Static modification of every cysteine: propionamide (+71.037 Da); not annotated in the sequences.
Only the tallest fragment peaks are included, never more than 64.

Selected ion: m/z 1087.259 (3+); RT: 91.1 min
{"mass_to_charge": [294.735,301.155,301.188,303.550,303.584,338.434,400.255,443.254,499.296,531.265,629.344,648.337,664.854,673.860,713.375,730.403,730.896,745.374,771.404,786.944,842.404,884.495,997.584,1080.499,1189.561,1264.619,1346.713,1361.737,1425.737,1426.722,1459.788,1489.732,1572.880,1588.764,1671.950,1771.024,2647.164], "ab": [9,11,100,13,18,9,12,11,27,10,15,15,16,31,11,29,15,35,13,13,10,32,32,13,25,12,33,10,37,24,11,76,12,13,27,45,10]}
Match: RFPLDAAIIFSDILVVPQALGM(ox)EVTM(ox)VPGK
Conf.: 0.90
Not ruled out: none close
Modified residues: oxidation on M22 and oxidation on M26; Calculated mass: 3258.7396 Da; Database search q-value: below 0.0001; Protein: Uroporphyrinogen decarboxylase (UROD, A0AAA9RWR1); Protein positions: 75-104; Protein's organism: Bos taurus; Neutral mass: 3258.755 Da; Order taken from the database: R1-D5, A6-I8, F10-D12, P17-Q18, A19-L20, G21-V24, T25-M26, P28-K30
Peaks accounted for:
ion	m/z
y3	301.188
y4	400.255
y6	648.337
y10	1080.499
y12	1264.619
y14	1489.732
y14²⁺	745.374
b5	629.344
b8	884.495
b9	997.584
b9²⁺	499.296
b12	1346.713
b12²⁺	673.860
b13	1459.788
b13²⁺	730.403
b14	1572.880
b14²⁺	786.944
b15	1671.950
b16	1771.024
y14-CH4SO	1425.737
y14-CH4SO²⁺	713.375
b12-H2O²⁺	664.854

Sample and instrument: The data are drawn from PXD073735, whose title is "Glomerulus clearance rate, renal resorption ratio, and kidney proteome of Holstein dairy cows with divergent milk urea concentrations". Species sampled: Bos taurus. The sample was digested using trypsin. Run on Q Exactive HF.